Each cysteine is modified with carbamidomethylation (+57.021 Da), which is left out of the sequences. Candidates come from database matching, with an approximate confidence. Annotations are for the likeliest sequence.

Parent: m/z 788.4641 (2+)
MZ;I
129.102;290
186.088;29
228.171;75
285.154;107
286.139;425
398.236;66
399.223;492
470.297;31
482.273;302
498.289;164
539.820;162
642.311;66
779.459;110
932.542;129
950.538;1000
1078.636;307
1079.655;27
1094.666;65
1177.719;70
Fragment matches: 482.273 (y4); 950.538 (y9); 1078.636 (y10); 539.820 (y10(2+)); 1177.719 (y11); 286.139 (b3); 399.223 (b4); 498.289 (b5); 1094.666 (b11); 129.102 (y1-H2O); 932.542 (y9-H2O); 470.297 (a5); 779.459 (parent-H2O(2+)); 228.171 (internal VK)
ID: GQ(+0.98)VLVKPGSVKPHTK (strong)
Chemical formula: C71H122N20O20 | Error: -0.5 ppm | Explained intensity: 92% | Bonds covered: 5 of 14 | Precursor neutral mass: 1574.914 Da

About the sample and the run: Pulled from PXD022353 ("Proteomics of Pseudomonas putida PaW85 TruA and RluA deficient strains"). Source species: Pseudomonas putida KT2440. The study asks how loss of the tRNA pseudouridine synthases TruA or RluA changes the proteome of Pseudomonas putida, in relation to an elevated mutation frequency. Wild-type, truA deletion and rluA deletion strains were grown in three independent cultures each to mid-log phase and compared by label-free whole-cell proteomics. Experimental condition: strain: PaW85 (KT2440 isogenic); material: whole cells; genotype: truA deletion; medium: M9 glucose + casamino acids; time: mid-log phase. Enzyme: trypsin. Acquisition instrument: LTQ Orbitrap XL.